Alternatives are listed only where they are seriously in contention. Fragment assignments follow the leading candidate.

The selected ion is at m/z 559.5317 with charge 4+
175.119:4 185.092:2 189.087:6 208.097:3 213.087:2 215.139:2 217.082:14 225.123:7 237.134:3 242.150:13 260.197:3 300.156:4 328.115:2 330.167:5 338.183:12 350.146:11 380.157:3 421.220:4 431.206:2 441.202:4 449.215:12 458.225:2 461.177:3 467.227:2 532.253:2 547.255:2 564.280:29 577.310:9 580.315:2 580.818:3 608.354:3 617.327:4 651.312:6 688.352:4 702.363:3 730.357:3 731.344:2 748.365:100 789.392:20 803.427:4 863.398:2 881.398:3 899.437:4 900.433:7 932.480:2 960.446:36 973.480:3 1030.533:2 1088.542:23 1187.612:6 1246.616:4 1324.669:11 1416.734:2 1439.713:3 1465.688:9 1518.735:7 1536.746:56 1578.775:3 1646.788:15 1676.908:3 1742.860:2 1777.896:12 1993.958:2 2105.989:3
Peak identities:
mz,ion
175.12,y1
338.18,y2
467.23,y3
564.28,y4
651.31,y5
748.37,y6
863.40,y7
960.45,y8
1088.54,y9
1187.61,y10
1324.67,y11
1536.75,y13
1777.90,y15
1993.96,y17
242.15,b2
458.23,b4
449.22,y3-H2O
547.26,y4-NH3
730.36,y6-H2O
731.34,y6-NH3
1518.74,y13-H2O
1646.79,y14-H2O
225.12,b2-NH3
441.20,b4-NH3
185.09,int(PS)
189.09,int(SE-CO)
213.09,int(PD)
217.08,int(SE)
237.13,int(HV)
330.17,int(SEL)
350.15,int(PDH)
577.31,int(PDHVK)
Match: LQSELQPDHVKPDPSPEYR
P(correct): 99%
PTMs: none; Elemental formula: C98H151N27O33; Precursor mass error: +0.4 ppm; Intensity explained: 78%; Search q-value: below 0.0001; Precursor neutral mass: 2234.098 Da; Stretches of unproven order: L1-Q2, S3-E4, L5-Q6, P7-D8

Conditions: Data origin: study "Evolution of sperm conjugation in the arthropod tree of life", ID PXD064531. The sample: organism: Cuerna striata; material: spermatostyles (pooled from several males); extract: SDS-PAGE gel slice, in-gel tryptic digest; fraction: gel slice 2. Proteolysis: trypsin. Mass spectrometer: Orbitrap Fusion Lumos.